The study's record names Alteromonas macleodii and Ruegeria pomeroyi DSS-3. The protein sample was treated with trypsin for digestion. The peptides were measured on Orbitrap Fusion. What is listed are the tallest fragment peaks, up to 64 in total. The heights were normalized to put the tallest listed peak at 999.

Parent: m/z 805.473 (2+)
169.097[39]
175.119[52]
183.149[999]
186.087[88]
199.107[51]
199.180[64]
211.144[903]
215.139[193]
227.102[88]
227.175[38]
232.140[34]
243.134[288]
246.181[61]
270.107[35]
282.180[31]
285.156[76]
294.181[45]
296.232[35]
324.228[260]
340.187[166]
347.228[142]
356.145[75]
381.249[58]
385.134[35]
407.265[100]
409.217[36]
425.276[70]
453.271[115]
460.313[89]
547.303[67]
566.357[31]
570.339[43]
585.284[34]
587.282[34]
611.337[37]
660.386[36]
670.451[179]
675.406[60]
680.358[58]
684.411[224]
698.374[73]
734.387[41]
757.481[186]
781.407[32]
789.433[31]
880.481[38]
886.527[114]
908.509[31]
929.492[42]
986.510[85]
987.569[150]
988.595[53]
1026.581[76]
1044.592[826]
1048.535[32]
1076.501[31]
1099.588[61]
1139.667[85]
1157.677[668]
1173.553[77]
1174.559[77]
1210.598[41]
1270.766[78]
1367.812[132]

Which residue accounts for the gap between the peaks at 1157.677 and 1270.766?
For a gap of 113.089, the match is leucine or isoleucine (L/I), with residue mass 113.084.

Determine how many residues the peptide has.
15 residues in total.

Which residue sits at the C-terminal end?
K, lysine.

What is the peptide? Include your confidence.
IEPIIGTESPLLTVK
Confidence: 0.99

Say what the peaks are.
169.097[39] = unknown
175.119[52] = unknown
183.149[999] = internal PI-CO
186.087[88] = unknown
199.107[51] = internal EP-CO
199.180[64] = internal II-CO
211.144[903] = internal PI
215.139[193] = a_2
227.102[88] = internal EP
227.175[38] = internal II
232.140[34] = unknown
243.134[288] = b_2
246.181[61] = y_2
270.107[35] = unknown
282.180[31] = unknown
285.156[76] = unknown
294.181[45] = unknown
296.232[35] = unknown
324.228[260] = internal PII
340.187[166] = b_3
347.228[142] = y_3
356.145[75] = unknown
381.249[58] = internal PIIG
385.134[35] = unknown
407.265[100] = unknown
409.217[36] = unknown
425.276[70] = a_4
453.271[115] = b_4
460.313[89] = y_4
547.303[67] = unknown
566.357[31] = b_5
570.339[43] = y_11-H2O++
585.284[34] = unknown
587.282[34] = unknown
611.337[37] = internal PIIGTE
660.386[36] = unknown
670.451[179] = y_6
675.406[60] = y_13-H2O++
680.358[58] = unknown
684.411[224] = y_13++
698.374[73] = unknown
734.387[41] = unknown
757.481[186] = y_7
781.407[32] = unknown
789.433[31] = unknown
880.481[38] = unknown
886.527[114] = y_8
908.509[31] = unknown
929.492[42] = unknown
986.510[85] = unknown
987.569[150] = y_9
988.595[53] = unknown
1026.581[76] = y_10-H2O
1044.592[826] = y_10
1048.535[32] = unknown
1076.501[31] = unknown
1099.588[61] = unknown
1139.667[85] = y_11-H2O
1157.677[668] = y_11
1173.553[77] = unknown
1174.559[77] = unknown
1210.598[41] = unknown
1270.766[78] = y_12
1367.812[132] = y_13
Probable co-eluting peptide: VGGGDLGVQVPEEPGDDEIAMLGR (3+), giving 175.119 -> y_1 | 232.140 -> y_2 | 547.303 -> y_5 | 660.386 -> y_6 | 789.433 -> y_7 | 1076.501 -> y_10 | 1173.553 -> y_11